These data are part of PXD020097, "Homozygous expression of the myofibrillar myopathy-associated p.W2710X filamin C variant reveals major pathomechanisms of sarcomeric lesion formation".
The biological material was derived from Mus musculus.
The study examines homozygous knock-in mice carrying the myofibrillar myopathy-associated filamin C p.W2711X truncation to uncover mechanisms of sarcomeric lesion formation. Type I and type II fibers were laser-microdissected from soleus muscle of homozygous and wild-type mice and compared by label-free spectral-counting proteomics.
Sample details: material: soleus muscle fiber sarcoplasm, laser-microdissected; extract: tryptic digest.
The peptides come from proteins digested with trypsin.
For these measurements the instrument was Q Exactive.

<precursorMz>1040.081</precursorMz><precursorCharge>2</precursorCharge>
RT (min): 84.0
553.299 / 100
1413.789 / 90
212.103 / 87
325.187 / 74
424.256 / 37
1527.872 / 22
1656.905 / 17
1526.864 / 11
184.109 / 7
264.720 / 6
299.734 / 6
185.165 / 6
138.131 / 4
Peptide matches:
1) [Carbamidomethyl]-PGIVELPTLEELKVEEVK, 40%
2) other, 60%
Precursor neutral mass: 2078.147 Da
Fragment matches:
1413.789 y12
1526.864 y13
212.103 b2
325.187 b3
424.256 b4
553.299 b5
184.109 a2